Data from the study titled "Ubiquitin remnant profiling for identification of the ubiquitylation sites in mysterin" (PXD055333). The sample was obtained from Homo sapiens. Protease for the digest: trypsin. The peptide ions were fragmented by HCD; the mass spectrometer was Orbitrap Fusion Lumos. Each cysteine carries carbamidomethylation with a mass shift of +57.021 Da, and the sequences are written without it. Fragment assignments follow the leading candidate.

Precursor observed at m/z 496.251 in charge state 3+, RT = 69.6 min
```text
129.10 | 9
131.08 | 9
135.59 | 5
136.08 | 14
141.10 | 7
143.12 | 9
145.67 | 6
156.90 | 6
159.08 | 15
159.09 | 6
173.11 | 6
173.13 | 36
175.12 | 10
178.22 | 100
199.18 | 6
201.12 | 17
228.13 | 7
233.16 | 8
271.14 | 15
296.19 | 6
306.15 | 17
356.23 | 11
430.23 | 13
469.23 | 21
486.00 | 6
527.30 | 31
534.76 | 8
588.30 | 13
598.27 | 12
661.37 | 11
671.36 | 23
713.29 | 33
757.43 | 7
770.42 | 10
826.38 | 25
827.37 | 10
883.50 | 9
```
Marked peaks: 175.12 [y1+]; 469.23 [y3+]; 598.27 [y4+]; 713.29 [y5+]; 826.38 [y6+]; 534.76 [y7++]; 159.08 [b2+]; 306.15 [b3+]; 661.37 [b5+]; 757.43 [b6-NH3+]; 131.08 [a2+]; 136.08 [immonium Y]
Ranking:
1. TGFLK[GG]IDEYMR - 99%
Modified residues: a diglycine remnant of ubiquitin on K5; Formula: C66H103N17O20S; Calculated mass: 1485.7286 Da; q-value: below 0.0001; Protein: Protein phosphatase 1B (PPM1B, O75688); Location: 108-118; Taxon: Homo sapiens; Precursor neutral mass: 1485.731 Da